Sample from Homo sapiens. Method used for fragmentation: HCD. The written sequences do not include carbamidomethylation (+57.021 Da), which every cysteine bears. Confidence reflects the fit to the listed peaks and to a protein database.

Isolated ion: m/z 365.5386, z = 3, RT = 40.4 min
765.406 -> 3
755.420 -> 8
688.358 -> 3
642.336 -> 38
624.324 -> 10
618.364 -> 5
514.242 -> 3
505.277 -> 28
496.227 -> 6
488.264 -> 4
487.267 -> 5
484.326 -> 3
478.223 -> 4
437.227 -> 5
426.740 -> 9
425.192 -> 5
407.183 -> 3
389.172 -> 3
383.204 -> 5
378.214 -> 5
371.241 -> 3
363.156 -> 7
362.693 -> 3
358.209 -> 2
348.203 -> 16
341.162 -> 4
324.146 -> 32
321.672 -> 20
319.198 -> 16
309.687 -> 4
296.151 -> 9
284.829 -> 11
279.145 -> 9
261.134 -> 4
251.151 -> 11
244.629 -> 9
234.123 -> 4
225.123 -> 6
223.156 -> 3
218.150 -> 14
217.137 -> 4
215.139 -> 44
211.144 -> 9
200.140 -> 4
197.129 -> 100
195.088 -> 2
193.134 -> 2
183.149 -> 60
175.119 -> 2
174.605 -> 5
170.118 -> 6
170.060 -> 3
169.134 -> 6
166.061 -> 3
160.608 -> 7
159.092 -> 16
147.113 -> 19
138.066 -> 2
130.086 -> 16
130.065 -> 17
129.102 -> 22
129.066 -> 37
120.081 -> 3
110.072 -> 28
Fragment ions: 147.113 [y1 +K], 218.150 [y2 +A], 319.198 [y3 +T], 505.277 [y4 +W], 642.336 [y5 +H], 321.672 [y5(2+)], 755.420 [y6 +I], 378.214 [y6(2+)], 426.740 [y7(2+) +P], 284.829 [y7(3+)], 129.102 [y1-18], 130.086 [y1-17], 200.140 [y2-18], 487.267 [y4-18], 244.629 [y4-17(2+)], 624.324 [y5-18], 225.123 [b2-18], 215.139 [a2], 348.203 [internal PIH], 407.183 [internal HWT-18], 425.192 [internal HWT], 437.227 [internal IHW], 496.227 [internal HWTA], 110.072 [imm(H)], 159.092 [imm(W)]
Likeliest peptide: EIPIHWTAK, confident, 99%
Bonds covered: 7 of 8
Protein: Dipeptidase 2 (DPEP2, Q9H4A9)
Residues: 447-455
Precursor neutral mass: 1093.594 Da
Order not shown by the fragments: E1-I2